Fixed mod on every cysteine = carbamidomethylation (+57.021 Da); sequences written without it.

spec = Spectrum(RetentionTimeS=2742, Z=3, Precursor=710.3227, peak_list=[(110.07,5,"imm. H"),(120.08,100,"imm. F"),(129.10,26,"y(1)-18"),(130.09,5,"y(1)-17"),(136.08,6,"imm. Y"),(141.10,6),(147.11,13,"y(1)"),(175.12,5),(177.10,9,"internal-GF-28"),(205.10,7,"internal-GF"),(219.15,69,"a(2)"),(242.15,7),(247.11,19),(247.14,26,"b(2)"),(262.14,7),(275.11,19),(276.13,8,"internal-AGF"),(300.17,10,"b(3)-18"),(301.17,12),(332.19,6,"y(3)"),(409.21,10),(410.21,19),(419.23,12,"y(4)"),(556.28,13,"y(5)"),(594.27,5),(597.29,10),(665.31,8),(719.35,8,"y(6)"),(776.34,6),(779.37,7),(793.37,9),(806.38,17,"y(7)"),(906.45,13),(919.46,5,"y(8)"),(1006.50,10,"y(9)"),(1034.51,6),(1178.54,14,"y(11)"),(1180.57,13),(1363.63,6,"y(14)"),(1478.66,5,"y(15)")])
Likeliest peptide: FVAGFEDGGAGDSLSYHSGQK
ID confidence: 99%
Modified residues: none; Elemental formula: C93H133N25O33; Monoisotopic mass: 2127.9498 Da; Share of listed intensity explained: 68%; Cleavages seen: 12 of 20; From protein: Microfibril-associated glycoprotein 4 (MFAP4, P55083); Location: 164-184; Taxon: Homo sapiens; Neutral mass: 2127.946 Da

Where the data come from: Species: Homo sapiens. Sample details: material: liver tissue; method: LC-MS/MS, Q Exactive HF. Ion dissociation was performed by HCD.